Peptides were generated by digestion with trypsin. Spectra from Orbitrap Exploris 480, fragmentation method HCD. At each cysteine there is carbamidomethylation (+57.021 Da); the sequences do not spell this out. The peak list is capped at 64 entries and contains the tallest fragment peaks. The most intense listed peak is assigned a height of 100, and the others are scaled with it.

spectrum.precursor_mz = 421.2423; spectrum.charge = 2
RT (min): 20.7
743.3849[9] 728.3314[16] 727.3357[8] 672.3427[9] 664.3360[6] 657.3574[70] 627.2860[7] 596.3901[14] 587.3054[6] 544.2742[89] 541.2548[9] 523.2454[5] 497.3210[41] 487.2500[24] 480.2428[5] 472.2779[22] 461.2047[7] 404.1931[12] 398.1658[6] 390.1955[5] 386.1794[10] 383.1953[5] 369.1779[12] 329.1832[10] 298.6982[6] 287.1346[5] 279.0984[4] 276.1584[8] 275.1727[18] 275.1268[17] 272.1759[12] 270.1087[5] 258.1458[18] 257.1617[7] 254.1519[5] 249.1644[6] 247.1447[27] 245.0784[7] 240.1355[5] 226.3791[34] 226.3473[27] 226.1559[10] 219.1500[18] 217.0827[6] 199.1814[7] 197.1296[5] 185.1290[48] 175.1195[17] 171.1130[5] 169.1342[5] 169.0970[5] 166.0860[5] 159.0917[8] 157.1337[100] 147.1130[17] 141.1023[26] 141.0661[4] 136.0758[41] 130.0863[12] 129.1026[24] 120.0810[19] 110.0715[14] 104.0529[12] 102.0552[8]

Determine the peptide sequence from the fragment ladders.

Neutral mass 840.470 Da (precursor m/z 421.2423, 2+).

The y-ion series, read from the C-terminus, with a start of 19.018 (water plus a proton):
y1 147.1130: +128.0952 = K
y2 275.1727: +128.0597 = Q
y3 390.1955: +115.0228 = D
y4 487.2500: +97.0545 = P
y5 544.2742: +57.0242 = G
y6 657.3574: +113.0832 = L/I
Last y ion to whole peptide (MH+): 184.12 = tentatively A + L/I, order unknown

So far the sequence reads (184.12 Da)LGPDQK, with masses in place of the unread parts. Each L may be isoleucine.

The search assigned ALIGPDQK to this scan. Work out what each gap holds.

AL accounts for the 184.12 gap (calc. 184.121).
Calculated mass 840.471 Da; observed 840.470 Da.

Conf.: secure
Identified fragments:
- 129.1026: y1-H2O
- 130.0863: y1-NH3
- 147.1130: y1
- 157.1337: a2
- 185.1290: b2
- 257.1617: y2-H2O
- 258.1458: y2-NH3
- 270.1087: int. GPD
- 275.1727: y2
- 329.1832: y6^2
- 383.1953: int. IGPD
- 390.1955: y3
- 398.1658: int. GPDQ
- 487.2500: y4
- 544.2742: y5
- 657.3574: y6